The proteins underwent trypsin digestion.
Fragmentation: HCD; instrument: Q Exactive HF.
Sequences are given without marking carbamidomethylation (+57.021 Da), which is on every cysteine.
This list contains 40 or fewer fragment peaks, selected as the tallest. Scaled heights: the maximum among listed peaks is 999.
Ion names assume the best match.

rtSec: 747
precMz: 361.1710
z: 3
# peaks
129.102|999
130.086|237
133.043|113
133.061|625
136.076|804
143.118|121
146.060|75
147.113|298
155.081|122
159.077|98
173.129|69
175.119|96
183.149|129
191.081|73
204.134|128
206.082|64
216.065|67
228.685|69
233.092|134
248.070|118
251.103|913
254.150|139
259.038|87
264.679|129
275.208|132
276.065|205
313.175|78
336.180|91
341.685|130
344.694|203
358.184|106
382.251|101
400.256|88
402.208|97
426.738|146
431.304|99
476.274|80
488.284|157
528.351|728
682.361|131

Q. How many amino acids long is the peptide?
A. 9 residues in total.

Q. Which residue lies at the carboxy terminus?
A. Lysine [K].

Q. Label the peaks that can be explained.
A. y1+ +K at 147.11, y2+ +K at 275.21, y5+ +PGV at 528.35, y5++ at 264.68, y6++ +C at 344.69, y7++ +D at 402.21, y1-H2O+ at 129.10, y1-NH3+ at 130.09, y6-NH3++ at 336.18, a2+ at 251.10, internal PG at 155.08, internal DC-CO at 248.07, internal PGV at 254.15, internal DC at 276.07, imm. C(cam) at 133.04, imm. Y at 136.08

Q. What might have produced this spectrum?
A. DYDCPGVKK
P(correct): 0.99

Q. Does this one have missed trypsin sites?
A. Count: 1. Location: after K8.

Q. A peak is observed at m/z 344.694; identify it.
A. The signal at m/z 344.694 is annotated y6++: the last 6 residues (CPGVKK), charge 2+.

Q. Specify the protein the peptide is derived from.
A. Sodium/potassium ATPase inhibitor SPAI-2 (P16225), residues 165 to 173; number of other genes with the same peptide: 4.